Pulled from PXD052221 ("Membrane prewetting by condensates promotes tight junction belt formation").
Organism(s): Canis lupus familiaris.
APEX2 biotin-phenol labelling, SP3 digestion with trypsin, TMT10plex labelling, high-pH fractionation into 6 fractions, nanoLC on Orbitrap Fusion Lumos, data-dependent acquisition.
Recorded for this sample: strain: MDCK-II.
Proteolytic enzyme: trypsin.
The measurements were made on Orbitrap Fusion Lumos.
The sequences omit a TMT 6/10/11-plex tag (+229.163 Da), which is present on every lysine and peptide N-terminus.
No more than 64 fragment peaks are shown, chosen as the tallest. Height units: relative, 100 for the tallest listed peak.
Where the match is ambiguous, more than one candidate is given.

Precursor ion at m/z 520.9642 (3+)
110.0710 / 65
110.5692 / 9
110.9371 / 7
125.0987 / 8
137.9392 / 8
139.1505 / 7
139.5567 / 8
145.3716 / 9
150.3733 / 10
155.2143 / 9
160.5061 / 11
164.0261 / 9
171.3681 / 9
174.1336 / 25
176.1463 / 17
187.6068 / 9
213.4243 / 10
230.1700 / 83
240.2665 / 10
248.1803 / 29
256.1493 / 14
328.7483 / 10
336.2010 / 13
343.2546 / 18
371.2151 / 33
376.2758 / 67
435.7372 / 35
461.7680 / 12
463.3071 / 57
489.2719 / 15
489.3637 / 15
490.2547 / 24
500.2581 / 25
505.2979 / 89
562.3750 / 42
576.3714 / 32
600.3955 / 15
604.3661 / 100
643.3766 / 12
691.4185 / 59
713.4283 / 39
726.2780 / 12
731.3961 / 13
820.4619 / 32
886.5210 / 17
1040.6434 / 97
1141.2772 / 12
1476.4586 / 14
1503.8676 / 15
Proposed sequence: FQVHEEVSK (very strong)
PTMs: only the fixed ones | Chemical formula: C65[13C]8H115N15[15N]2O20 | Monoisotopic mass: 1559.8713 Da | Error: -0.4 ppm | Intensity explained: 56% | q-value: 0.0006 | Measured neutral mass: 1559.871 Da | Residues the ladder does not order: F1-Q2
Labelled peaks: 376.2758 y1 | 463.3071 y2 | 562.3750 y3 | 691.4185 y4 | 820.4619 y5 | 505.2979 b2 | 604.3661 b3 | 371.2151 b4++ | 435.7372 b5++ | 500.2581 b6++ | 576.3714 a3 | 110.0710 imm. H | 230.1700 intact tag